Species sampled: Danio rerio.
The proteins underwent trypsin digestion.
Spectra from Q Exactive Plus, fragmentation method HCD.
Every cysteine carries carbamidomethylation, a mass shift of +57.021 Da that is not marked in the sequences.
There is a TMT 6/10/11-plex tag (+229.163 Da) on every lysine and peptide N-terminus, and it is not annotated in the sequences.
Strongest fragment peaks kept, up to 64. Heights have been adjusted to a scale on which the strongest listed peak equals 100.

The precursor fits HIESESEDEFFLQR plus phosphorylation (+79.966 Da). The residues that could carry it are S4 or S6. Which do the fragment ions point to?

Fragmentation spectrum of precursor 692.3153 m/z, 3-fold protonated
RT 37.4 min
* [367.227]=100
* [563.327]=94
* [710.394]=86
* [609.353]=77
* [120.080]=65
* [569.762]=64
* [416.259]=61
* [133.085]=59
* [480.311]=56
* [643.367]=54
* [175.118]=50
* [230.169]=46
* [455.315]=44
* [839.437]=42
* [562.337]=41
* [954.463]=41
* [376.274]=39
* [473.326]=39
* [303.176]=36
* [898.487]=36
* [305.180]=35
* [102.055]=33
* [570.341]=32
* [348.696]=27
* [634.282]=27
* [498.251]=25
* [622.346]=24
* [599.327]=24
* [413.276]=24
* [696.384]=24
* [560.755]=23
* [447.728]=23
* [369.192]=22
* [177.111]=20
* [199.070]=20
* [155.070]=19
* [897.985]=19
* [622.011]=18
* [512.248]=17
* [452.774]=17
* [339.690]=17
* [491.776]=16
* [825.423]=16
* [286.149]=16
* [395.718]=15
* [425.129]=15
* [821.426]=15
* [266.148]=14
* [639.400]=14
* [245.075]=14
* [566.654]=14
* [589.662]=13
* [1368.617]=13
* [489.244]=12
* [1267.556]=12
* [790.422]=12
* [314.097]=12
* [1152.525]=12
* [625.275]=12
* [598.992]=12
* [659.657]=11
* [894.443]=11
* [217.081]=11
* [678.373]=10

The modification is located at S6, i.e. HIESES[+79.9663]EDEFFLQR. Modification at S6 explains b4^2+ at 348.696, b4 at 696.384 and b5 at 825.423; modification at S4 does not.

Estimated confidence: 99%
Peak labels:
- b1, 367.227
- y4, 563.327
- y5, 710.394
- b3, 609.353
- immonium F, 120.080
- b8-H3PO4^2+, 569.762
- y3, 416.259
- b2, 480.311
- y1, 175.118
- whole tag, 230.169
- y6, 839.437
- y7, 954.463
- y2, 303.176
- b3^2+, 305.180
- immonium E, 102.055
- b4^2+, 348.696
- b9-H3PO4^2+, 634.282
- b4, 696.384
- b6-H3PO4^2+, 447.728
- internal ES-H2O, 199.070
- b7-H3PO4^2+, 512.248
- b4-H2O^2+, 339.690
- b5, 825.423
- y2-NH3, 286.149
- y6-H2O, 821.426
- internal ED, 245.075
- b9-H3PO4, 1267.556
- y9-H3PO4, 1152.525
- precursor-H3PO4^3+, 659.657
- b6-H3PO4, 894.443
- internal ES, 217.081
- b4-H2O, 678.373